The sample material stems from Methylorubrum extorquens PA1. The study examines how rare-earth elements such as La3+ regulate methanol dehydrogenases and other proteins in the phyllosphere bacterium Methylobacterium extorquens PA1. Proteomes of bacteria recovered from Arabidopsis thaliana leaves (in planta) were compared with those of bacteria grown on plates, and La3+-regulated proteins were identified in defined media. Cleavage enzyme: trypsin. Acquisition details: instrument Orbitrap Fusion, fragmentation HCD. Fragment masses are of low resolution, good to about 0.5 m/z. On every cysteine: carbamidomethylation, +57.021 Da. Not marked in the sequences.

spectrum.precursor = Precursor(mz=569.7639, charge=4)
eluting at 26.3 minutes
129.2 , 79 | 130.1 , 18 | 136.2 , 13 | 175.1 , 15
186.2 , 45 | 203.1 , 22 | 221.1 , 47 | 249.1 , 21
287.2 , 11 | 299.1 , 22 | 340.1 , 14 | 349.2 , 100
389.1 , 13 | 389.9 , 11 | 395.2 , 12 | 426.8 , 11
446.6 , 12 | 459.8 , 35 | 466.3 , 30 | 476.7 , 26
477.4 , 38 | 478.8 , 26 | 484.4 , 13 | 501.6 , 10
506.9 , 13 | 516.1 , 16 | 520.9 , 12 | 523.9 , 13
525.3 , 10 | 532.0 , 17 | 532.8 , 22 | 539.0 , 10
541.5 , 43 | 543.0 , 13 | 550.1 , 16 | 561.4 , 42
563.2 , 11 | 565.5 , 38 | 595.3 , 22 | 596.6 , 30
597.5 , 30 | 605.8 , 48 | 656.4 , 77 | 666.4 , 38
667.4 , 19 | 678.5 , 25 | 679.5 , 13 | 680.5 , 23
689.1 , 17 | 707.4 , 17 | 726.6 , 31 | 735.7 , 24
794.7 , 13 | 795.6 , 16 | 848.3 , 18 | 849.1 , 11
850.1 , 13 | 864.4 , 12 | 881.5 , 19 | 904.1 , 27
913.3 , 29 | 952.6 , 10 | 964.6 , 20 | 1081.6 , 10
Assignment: GKTFEDEGTTEEASQAEYRK
Certainty: high
Formula: C95H146N26O39; Error: +1.1 ppm; Explained intensity: 38%; Backbone bonds with an ion: 14 of 19; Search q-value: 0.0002; Species: Methylorubrum extorquens; Measured neutral mass: 2275.026 Da
Assignments:
y3 466.3
y4 595.3
y5 666.4
y7 881.5
y8 952.6
y9 1081.6
y9++ 541.5
y10++ 605.8
y11++ 656.4
y13++ 735.7
b2 186.2
b3 287.2
b5 563.2
b6 678.5
b8 864.4
y1-H2O 129.2
prec-H2O++++ 565.5
immonium Y 136.2
y5 iso1 667.4
b6 iso1 679.5